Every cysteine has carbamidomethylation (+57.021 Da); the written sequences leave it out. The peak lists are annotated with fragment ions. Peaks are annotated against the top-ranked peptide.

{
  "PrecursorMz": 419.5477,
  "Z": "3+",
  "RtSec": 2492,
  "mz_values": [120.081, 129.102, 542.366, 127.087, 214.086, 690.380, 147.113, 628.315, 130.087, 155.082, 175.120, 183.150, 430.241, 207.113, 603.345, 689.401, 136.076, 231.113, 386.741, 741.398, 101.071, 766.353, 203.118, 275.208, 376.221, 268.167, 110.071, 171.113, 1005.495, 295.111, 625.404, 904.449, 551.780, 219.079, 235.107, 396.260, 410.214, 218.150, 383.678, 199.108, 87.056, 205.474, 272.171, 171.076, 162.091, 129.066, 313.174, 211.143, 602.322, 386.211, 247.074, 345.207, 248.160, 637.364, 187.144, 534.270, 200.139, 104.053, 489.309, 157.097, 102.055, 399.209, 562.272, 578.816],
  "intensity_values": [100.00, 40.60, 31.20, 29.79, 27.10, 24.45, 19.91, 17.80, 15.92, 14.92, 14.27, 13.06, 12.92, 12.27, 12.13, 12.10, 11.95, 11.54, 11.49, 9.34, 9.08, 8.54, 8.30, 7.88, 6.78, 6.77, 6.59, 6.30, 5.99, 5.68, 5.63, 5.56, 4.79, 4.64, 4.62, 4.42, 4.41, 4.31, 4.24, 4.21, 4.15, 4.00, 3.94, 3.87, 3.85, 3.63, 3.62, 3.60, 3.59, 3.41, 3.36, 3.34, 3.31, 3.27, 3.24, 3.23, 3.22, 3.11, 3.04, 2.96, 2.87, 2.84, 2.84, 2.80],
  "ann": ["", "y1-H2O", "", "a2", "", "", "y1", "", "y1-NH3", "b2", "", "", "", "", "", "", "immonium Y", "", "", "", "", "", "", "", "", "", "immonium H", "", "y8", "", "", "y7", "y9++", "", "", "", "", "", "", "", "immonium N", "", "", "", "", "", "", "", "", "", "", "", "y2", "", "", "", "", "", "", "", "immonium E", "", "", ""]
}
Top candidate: GPPTYNEHITK
Est. probability: 99%
Modified residues: none
Molecular formula: C56H85N15O18
Theoretical neutral mass: 1255.6197 Da
Precursor mass error: +1.2 ppm
Bonds covered: 5 of 10
Protein's organism: Homo sapiens
Precursor neutral mass: 1255.621 Da
Residues the ladder does not order: G1-P2, Y5-I9

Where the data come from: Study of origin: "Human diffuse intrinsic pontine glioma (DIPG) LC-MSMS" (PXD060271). Species sampled: Homo sapiens. The protease here was trypsin. Setup: Q Exactive HF, HCD.